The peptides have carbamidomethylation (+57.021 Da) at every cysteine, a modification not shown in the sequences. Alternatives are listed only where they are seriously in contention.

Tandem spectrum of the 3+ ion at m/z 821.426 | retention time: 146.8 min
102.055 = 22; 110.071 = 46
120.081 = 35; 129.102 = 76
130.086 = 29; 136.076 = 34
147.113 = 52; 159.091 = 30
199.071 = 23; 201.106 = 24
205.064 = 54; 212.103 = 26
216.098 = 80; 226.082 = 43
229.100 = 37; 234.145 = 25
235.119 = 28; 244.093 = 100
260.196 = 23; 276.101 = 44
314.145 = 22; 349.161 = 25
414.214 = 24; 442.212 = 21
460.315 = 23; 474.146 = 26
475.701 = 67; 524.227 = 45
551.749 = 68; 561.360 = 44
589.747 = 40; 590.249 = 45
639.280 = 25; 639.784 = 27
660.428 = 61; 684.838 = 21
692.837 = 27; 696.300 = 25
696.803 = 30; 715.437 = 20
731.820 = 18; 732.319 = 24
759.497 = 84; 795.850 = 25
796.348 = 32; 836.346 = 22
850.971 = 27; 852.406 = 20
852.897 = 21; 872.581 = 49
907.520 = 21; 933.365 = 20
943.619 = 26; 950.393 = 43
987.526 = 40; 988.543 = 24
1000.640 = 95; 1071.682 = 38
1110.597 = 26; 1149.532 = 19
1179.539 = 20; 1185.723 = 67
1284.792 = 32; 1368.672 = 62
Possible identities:
  NEDDKPHNPMVNAGAIVVTSLIK - secure, 99%
Modifications: none
Chemical formula: C106H176N30O35S
Calculated mass: 2461.2635 Da
Explained intensity: 71%
Cleavages seen: 17 of 22
Protein: Glutaminase kidney isoform, mitochondrial (GLS, O94925)
Protein positions: 324-346
Specificity: one end was not made by the enzyme
Order taken from the database: N1-E2, K5-H7, S20-L21
Fragment annotation:
ion	m/z
y1 +K	147.113
y2 +I	260.196
y4 +SL	460.315
y5 +T	561.360
y6 +V	660.428
y7 +V	759.497
y8 +I	872.581
y9 +A	943.619
y10 +G	1000.640
y11 +A	1071.682
y12 +N	1185.723
y13 +V	1284.792
b2 +NE	244.093
b4 +DD	474.146
b7 +KPH	836.346
b8 +N	950.393
b8^2	475.701
b9^2 +P	524.227
b10^2 +M	589.747
b11^2 +V	639.280
b12^2 +N	696.300
b13^2 +A	731.820
b15^2 +GA	795.850
y1-18	129.102
y1-17	130.086
b2-18	226.082
b8-17	933.365
a2	216.098
int PM-28	201.106
int NP	212.103
int PM	229.100
int PH	235.119
int NAGA	314.145
int PHN	349.161
int NPMV	442.212
immonium E	102.055
immonium H	110.071
b10^2+i	590.249
b11^2+i	639.784
b12^2+i	696.803
b13^2+i	732.319
b15^2+i	796.348

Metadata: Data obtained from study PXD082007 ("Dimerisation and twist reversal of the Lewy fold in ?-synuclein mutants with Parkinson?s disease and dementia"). The sample was prepared from Homo sapiens. Sample conditions: material: brain; extract: sarkosyl-insoluble fraction; method: label-free LC-MS/MS, Q Exactive Plus. The peptides come from proteins digested with trypsin. Frag. method: HCD.